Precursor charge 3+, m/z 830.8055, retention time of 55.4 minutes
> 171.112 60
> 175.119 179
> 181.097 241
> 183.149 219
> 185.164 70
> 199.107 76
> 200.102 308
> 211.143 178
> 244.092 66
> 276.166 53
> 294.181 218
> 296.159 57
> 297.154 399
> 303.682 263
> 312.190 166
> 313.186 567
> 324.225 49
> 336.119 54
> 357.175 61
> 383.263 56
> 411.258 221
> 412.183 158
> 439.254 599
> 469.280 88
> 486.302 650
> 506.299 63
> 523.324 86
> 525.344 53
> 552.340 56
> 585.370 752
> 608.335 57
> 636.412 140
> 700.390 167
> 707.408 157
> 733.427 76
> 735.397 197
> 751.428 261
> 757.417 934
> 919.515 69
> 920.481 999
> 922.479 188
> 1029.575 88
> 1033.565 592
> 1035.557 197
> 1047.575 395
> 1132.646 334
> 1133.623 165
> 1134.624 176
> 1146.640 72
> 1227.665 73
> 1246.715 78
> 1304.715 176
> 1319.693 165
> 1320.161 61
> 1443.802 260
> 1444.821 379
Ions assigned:
ion	m/z
y1	175.119
y2	276.166
y4	486.302
y5	585.370
y6	700.390
y7	757.417
y8	920.481
y9	1033.565
y10	1132.646
y13	1443.802
b2	200.102
b3	313.186
b5	523.324
b6	636.412
b7	751.428
b9	919.515
b10	1047.575
y4-NH3	469.280
b3-NH3	296.159
b5-NH3	506.299
b7-H2O	733.427
b10-H2O	1029.575
b12-H2O	1227.665
internal PT-CO	171.112
internal PT-H2O	181.097
internal LP-CO	183.149
internal PT	199.107
internal LP	211.143
internal PTL-H2O	294.181
internal PAQ	297.154
internal PTL	312.190
internal LPL	324.225
internal YGD	336.119
internal PTLV	411.258
internal DPAQ	412.183
internal PLLD	439.254
internal PAQPTL	608.335
Peptide candidates:
#1 QALPLLDPAQPTLVLYGDVPLTR | very strong, 99%
Mods: none; Formula: C115H188N28O33; Calculated mass: 2489.3894 Da; Matched intensity: 79%; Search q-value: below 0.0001; Residues whose order the peaks leave open: Q1-A2, P4-L5, P8-A9, P11-L13, P20-L21

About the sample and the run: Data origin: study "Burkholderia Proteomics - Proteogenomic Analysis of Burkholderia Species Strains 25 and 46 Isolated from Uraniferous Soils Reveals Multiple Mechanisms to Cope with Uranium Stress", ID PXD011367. Source species: Burkholderia sp. H5.7(2011). The sample: strain: SRS-46; genome: SAMN08567954; material: cells; treatment: uranyl nitrate; dose: 1000 µM uranium; time: 1 day; medium: 4 M medium with 0.04% yeast extract. The digest was prepared with trypsin. The instrument was Q Exactive.